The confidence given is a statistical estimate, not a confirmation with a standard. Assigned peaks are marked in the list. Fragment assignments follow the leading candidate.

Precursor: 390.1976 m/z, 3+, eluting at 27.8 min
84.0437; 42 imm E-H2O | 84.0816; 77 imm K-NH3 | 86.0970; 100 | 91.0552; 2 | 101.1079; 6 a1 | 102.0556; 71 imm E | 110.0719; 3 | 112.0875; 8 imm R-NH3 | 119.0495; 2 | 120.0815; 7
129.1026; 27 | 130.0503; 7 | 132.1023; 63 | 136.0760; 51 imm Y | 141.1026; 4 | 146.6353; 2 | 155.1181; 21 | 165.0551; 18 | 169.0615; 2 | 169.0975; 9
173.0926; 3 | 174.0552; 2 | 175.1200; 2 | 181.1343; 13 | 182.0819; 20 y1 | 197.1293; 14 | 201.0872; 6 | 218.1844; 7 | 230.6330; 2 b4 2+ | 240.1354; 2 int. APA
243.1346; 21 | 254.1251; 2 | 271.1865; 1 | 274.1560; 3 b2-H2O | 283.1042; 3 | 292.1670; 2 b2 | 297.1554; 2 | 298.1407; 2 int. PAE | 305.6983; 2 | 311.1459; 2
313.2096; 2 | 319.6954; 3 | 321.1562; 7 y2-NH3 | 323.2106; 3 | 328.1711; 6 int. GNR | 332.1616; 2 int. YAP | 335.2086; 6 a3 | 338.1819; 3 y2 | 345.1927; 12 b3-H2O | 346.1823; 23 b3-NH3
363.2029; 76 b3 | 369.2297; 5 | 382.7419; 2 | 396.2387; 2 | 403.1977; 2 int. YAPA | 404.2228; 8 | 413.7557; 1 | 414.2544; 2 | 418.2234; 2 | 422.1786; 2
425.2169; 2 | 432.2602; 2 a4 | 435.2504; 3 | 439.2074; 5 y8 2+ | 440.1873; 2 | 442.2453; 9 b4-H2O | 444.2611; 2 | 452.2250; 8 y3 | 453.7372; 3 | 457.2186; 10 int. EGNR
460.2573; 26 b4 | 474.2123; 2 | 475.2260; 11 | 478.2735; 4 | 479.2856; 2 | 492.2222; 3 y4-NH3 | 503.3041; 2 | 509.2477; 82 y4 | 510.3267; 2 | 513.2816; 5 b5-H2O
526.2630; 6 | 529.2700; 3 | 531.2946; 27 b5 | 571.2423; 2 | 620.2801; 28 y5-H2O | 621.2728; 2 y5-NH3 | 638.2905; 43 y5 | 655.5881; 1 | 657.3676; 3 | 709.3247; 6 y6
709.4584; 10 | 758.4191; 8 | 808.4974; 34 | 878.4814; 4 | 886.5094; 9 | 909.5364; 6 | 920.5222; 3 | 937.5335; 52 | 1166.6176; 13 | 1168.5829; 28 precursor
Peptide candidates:
* KYAPAEGNRY, probability 99%
Modified residues: none
Elemental formula: C52H77N15O16
Error: +3.2 ppm
Matched intensity: 56%
Bonds covered: 8 of 9
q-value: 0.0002
Protein: E3 ubiquitin-protein ligase UHRF1 (UHRF1, Q96T88)
Position in protein: 546-555

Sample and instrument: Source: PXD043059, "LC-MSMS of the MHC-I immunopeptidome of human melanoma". The specimen is from Homo sapiens. Proteolytic digestion was not part of the sample preparation. Run on orbitrap.